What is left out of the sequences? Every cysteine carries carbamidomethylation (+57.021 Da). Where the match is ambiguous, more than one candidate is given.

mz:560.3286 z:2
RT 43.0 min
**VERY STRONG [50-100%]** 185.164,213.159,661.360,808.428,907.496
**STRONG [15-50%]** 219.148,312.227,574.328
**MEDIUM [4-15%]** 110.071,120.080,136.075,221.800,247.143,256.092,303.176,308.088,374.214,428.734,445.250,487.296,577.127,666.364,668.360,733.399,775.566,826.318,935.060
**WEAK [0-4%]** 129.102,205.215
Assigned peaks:
mz,ion
808.428,y8
185.164,a2
213.159,b2
907.496,y9
661.360,y7
219.148,int. VF-CO
574.328,y6
312.227,b3
374.214,y4
247.143,int. VF
487.296,y5
303.176,y3
120.080,Imm-F
445.250,y9-H2O(2+)
Top hit: LVVFSSIAGAR
Match confidence: 0.99
Calculated monoisotopic mass: 1118.6448 Da; Bond coverage: 7 of 10; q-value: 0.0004; Protein match: Short chain dehydrogenase (MSMEG_3879, A0QZ32); Protein positions: 140-150; Observed mass: 1118.643 Da; Order not fixed by the main ion series: L1-V2, G9-R11

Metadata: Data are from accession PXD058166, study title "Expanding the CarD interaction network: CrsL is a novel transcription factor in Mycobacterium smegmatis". organism=Mycolicibacterium smegmatis. The sample: material: cells; genotype: CarD-FLAG; treatment: anhydrotetracycline induction; dose: 1 ng/mL anhydrotetracycline; time: stationary phase (24 h); medium: Middlebrook 7H9 with 0.2% glycerol and 0.05% Tween 80; extract: anti-FLAG immunoprecipitation eluate. Protease: trypsin. The peptide ions were fragmented by HCD; the mass spectrometer was Orbitrap Fusion Lumos.